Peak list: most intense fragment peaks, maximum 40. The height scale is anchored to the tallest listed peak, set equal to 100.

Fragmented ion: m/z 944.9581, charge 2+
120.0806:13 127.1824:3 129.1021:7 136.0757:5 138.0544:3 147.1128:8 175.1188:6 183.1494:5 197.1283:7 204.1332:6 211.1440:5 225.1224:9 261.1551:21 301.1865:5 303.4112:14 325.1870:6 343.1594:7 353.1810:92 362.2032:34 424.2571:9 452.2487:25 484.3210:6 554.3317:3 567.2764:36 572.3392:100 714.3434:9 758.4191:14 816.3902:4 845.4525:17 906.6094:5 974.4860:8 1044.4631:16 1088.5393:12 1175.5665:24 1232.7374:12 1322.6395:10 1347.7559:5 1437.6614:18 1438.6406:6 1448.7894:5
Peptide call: (-17.03)-QLQVDFSNESWPITGGK (0.99)
Precursor mass error: +0.7 ppm
Matched intensity: 87%
Neutral mass: 1887.902 Da
Order not shown by the fragments: Q1-L2, P12-I13
Fragment matches:
120.0806 13 Imm-F
127.1824 3 ?
129.1021 7 y1-H2O
136.0757 5 ?
138.0544 3 ?
147.1128 8 y1
175.1188 6 ?
183.1494 5 int PI-CO
197.1283 7 a2
204.1332 6 y2
211.1440 5 int PI
225.1224 9 b2
261.1551 21 y3
301.1865 5 ?
303.4112 14 ?
325.1870 6 a3
343.1594 7 int QVD
353.1810 92 b3
362.2032 34 y4
424.2571 9 a4
452.2487 25 b4
484.3210 6 ?
554.3317 3 y6-H2O
567.2764 36 b5
572.3392 100 y6
714.3434 9 b6
758.4191 14 y7
816.3902 4 ?
845.4525 17 y8
906.6094 5 ?
974.4860 8 y9
1044.4631 16 b9
1088.5393 12 y10
1175.5665 24 y11
1232.7374 12 ?
1322.6395 10 y12
1347.7559 5 ?
1437.6614 18 y13
1438.6406 6 ?
1448.7894 5 ?

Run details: For digestion, trypsin was used. The experiment used HCD for fragmentation.